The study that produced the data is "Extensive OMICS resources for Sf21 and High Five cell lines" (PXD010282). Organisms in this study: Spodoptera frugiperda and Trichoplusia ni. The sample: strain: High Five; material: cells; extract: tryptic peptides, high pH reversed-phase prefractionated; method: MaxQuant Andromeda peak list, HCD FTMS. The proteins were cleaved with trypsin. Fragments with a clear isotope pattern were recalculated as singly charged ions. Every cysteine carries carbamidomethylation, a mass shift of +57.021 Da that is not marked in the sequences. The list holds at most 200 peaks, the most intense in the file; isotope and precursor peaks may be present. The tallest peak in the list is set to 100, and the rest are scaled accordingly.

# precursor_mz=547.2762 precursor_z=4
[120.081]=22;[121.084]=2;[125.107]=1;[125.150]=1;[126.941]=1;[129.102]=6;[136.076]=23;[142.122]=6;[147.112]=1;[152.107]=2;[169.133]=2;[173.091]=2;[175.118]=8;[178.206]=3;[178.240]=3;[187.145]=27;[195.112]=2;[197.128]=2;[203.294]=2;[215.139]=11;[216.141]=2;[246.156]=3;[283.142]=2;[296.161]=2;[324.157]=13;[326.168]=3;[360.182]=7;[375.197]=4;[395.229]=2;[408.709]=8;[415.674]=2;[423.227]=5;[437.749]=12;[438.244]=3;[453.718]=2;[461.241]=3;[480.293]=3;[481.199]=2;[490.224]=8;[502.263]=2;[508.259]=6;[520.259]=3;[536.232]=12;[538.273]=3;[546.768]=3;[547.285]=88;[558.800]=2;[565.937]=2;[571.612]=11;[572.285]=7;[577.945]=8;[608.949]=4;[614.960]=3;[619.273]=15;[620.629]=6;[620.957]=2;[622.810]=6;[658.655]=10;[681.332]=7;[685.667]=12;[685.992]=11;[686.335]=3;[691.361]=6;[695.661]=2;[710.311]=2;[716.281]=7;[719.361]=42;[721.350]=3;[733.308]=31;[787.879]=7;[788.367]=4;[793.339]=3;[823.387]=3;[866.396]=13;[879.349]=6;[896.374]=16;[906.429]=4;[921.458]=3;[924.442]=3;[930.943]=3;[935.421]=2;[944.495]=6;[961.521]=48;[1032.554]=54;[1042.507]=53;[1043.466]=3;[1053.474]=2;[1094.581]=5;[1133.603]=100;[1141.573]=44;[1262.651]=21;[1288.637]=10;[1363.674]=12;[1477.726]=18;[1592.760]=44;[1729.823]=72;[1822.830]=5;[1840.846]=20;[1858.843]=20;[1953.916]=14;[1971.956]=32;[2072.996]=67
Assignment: LTIEHDNTETASSAANSLRR [0.99]
Mods: none
Elemental formula: C88H148N30O35
Theoretical neutral mass: 2185.0723 Da
Error: +1.5 ppm
Cleavages seen: 13 of 19
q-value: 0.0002
Protein: Disks large 1 tumor suppressor protein isoform X1 (LOC113497791, A0A7E5VYW9)
Location: 388-407
Organism: Trichoplusia ni
Order not shown by the fragments: S13-R19
Peak labels:
173.09	internal TA
175.12	y1
187.15	a2
197.13	b2-H2O
215.14	b2
216.14	b2+i
437.75	y8(2+)
453.72	b8-H2O(2+)
508.26	y10-NH3(2+)
558.80	y11-NH3(2+)
622.81	y12-H2O(2+)
787.88	y15-H2O(2+)
788.37	y15-NH3(2+)
823.39	b7
906.43	b8-H2O
924.44	b8
944.50	y9-NH3
961.52	y9
1032.55	y10
1053.47	b9
1133.60	y11
1262.65	y12
1363.67	y13
1477.73	y14
1592.76	y15
1729.82	y16
1840.85	y17-H2O
1858.84	y17
1953.92	y18-H2O
1971.96	y18
2073.00	y19